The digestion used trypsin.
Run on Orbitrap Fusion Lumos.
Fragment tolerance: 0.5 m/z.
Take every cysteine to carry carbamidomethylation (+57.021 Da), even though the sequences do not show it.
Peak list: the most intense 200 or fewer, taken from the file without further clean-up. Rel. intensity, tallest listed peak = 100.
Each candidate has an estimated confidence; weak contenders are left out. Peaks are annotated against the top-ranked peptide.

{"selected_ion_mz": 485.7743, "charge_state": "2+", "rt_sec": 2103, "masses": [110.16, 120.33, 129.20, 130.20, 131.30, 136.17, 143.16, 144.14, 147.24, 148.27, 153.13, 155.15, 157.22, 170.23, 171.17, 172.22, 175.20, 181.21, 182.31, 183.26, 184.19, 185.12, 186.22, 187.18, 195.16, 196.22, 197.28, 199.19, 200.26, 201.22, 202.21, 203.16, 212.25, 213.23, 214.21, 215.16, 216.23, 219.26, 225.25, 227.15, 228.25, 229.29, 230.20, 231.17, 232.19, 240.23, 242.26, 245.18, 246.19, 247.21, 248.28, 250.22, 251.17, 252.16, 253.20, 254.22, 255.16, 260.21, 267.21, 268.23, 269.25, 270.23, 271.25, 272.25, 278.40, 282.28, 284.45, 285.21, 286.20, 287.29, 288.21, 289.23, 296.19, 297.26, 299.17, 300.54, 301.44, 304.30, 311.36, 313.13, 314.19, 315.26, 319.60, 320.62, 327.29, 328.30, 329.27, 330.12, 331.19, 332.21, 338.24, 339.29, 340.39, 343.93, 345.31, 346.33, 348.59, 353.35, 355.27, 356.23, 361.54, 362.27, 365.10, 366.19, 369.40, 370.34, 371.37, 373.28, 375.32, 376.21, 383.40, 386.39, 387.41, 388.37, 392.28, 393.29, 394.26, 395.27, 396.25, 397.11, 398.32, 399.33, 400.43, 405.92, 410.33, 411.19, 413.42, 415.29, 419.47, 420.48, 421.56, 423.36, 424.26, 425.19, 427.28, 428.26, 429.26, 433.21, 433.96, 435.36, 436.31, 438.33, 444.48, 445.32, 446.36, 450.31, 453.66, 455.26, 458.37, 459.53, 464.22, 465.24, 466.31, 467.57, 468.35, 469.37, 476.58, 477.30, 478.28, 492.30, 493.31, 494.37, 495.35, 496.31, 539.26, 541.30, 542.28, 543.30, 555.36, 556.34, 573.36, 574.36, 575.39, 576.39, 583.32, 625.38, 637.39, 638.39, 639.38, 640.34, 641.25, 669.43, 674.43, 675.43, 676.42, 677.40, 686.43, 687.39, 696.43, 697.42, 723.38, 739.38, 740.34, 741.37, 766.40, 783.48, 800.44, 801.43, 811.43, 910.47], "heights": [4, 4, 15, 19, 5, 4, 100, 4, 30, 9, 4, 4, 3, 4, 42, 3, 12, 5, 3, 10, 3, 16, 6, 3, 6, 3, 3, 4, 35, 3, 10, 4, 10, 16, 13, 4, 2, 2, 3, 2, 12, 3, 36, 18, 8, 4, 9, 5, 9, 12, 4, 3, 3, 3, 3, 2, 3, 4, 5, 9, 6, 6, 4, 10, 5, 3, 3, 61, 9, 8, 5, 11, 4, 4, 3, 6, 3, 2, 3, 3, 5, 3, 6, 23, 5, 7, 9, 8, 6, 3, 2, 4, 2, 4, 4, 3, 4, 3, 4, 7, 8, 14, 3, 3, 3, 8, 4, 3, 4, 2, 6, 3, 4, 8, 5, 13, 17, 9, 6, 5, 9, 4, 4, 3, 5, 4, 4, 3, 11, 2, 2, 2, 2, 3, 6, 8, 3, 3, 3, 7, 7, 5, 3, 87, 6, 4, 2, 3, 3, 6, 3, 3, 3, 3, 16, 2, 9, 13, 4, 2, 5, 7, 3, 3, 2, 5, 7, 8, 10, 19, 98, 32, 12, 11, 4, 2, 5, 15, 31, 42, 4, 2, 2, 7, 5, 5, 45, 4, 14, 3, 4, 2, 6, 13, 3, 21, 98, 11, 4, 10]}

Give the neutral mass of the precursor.
By the relation M = (m/z − 1.00728) × 2, M is 969.534 Da.

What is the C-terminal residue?
It is arginine (R).

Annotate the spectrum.
143.16 a2, 153.13 b2-18, 171.17 b2, 175.20 y1, 267.21 b3-18, 268.23 b3-17, 285.21 b3, 289.23 y2, 370.34 y3-18 or a4, 388.37 y3, 398.32 b4, 428.26 y4-17, 429.26 y4-17 13C, 445.32 y4, 446.36 y4 13C, 555.36 a6 or y5-18, 556.34 y5-17, 573.36 y5, 574.36 y5 13C, 583.32 b6, 686.43 y6, 687.39 y6 13C, 783.48 y7-17, 800.44 y7, 801.43 y7 13C

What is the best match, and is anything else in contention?
AVNLQGVNR
Probability correct: 0.99

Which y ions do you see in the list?
y1, y2, y3, y4, y5, y6 and y7.

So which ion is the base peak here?
For m/z 143.16, the assignment is a2: the first 2 residues (AV), charge 1+, minus CO.

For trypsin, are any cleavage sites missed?
No, none.

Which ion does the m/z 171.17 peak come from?
For m/z 171.17, the assignment is b2: the first 2 residues (AV), charge 1+.